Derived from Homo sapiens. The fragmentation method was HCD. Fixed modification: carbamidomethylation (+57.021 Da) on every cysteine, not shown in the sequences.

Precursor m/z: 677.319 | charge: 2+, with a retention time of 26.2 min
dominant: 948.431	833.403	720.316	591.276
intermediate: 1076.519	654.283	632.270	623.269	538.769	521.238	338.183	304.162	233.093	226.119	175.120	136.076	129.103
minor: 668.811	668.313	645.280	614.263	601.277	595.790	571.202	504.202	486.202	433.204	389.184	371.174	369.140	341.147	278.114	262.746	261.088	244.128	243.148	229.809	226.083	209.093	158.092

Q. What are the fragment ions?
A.
175.120: y(1) +R
304.162: y(2) +E
433.204: y(3) +E
591.276: y(5) +SA
720.316: y(6) +E
833.403: y(7) +L
948.431: y(8) +D
1076.519: y(9) +K
538.769: y(9) 2+
595.790: y(10) 2+ +N
278.114: b(2) +YN
521.238: b(4) +KD
158.092: y(1)-NH3
261.088: b(2)-NH3
389.184: b(3)-NH3
668.313: p-H2O 2+
668.811: p-NH3 2+
243.148: internal-NK
244.128: internal-KD
136.076: imm Y

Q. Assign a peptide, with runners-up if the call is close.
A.
  YNKDLESAEER - near certain

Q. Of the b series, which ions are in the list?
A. b2 and b4.

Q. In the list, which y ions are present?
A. y1, y2, y3, y5, y6, y7, y8, y9 and y10.

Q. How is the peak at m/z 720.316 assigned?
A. The ion y(6) gives the peak at m/z 720.316; it corresponds to the last 6 residues (ESAEER), charge 1+.